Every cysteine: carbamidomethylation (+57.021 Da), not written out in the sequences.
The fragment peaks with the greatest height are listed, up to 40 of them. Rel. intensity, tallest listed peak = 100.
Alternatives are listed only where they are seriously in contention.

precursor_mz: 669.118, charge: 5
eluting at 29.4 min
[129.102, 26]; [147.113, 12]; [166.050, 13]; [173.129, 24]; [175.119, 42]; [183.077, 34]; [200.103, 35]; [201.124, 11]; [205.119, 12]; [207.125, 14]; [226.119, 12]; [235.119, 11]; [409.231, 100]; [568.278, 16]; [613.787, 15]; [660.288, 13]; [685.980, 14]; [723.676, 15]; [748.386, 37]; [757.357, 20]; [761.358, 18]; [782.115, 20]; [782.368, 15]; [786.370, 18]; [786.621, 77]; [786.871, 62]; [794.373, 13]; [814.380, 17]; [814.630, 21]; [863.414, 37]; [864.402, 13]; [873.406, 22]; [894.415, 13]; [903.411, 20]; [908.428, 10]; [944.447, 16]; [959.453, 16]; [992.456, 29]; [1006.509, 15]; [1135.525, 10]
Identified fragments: 175.12 -> y1 +R, 409.23 -> y3 +PH, 205.12 -> y3 2+, 748.39 -> y7, 863.41 -> y8 +D, 992.46 -> y9 +E, 613.79 -> y11 2+ +PH, 685.98 -> y18 3+, 723.68 -> y19 3+ +L, 1135.53 -> y20 2+ +T, 757.36 -> y20 3+, 200.10 -> b2 +AQ, 873.41 -> b8, 944.45 -> b9 +A, 908.43 -> b16 2+, 903.41 -> b25 3+, 183.08 -> b2-NH3, 207.13 -> int(PH-CO), 226.12 -> int(PQ), 235.12 -> int(PH)
Top candidate: AQTTREEGAQTLEEDRAQTPHEDGGPQPHR (confidence 90%)
Modifications: none | Chemical formula: C135H213N47O53 | Matched intensity: 54%

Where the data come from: Organism(s): Homo sapiens. Sample conditions: clinical group: histologically normal; time: fetal; material: liver; extract: basic reversed-phase peptide fractionation; method: basic reversed-phase fractionation, LTQ Orbitrap Elite; fraction: 19. Proteolytic enzyme: trypsin. MS2 fragmentation method: HCD.